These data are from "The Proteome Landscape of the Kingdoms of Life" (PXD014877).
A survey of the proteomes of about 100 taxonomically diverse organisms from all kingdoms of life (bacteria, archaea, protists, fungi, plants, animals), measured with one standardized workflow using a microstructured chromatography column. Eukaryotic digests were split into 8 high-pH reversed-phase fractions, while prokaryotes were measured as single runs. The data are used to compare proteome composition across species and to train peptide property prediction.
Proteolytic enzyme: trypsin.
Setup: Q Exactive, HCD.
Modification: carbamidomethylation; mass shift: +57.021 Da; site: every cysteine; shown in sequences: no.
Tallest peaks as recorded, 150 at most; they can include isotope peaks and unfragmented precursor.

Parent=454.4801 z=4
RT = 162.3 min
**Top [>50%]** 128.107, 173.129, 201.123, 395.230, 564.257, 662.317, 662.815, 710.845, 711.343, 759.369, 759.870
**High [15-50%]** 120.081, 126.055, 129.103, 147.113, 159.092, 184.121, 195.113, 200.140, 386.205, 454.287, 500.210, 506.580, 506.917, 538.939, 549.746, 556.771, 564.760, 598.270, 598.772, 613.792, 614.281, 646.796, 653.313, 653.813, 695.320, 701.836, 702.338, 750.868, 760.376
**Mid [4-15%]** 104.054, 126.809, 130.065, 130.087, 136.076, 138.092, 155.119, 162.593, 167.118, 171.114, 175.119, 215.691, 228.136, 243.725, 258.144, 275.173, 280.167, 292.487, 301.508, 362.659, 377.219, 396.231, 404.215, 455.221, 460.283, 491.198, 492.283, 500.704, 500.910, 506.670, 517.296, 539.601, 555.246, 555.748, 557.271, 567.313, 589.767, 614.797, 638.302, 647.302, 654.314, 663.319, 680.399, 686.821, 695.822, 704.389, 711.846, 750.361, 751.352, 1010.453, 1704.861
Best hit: VTPPPPVGLSEWIEQK + a calcium ion in place of two protons (+37.947 Da) (site open)
Probability: 90%
Ion assignments: y1 = 147.113, y2 = 275.173, y3 = 404.215, y4 = 517.296, y9++ = 564.257, y10++ = 613.792, y11++ = 662.317, y12++ = 710.845, y13++ = 759.369, b2 = 201.123, b4 = 395.230, b5 = 492.283, y1-H2O = 129.103, y1-NH3 = 130.087, y2-NH3 = 258.144, y3-H2O = 386.205, y9-H2O++ = 555.246, y9-NH3++ = 555.748, y11-H2O++ = 653.313, y12-H2O++ = 701.836, y13-H2O++ = 750.361, b3-H2O = 280.167, b4-H2O = 377.219, a2 = 173.129, int PP-CO = 167.118, int GL = 171.114, int PP = 195.113, int WIEQ = 557.271, W immonium = 159.092, b4 isotope = 396.231, y9++ isotope = 564.760, y11-H2O++ isotope = 653.813, y11-H2O++ 2nd isotope = 654.314, y11++ isotope = 662.815, y11++ 2nd isotope = 663.319, y12-H2O++ isotope = 702.338, y12++ isotope = 711.343, y12++ 2nd isotope = 711.846, y13++ isotope = 759.870, y13++ 2nd isotope = 760.376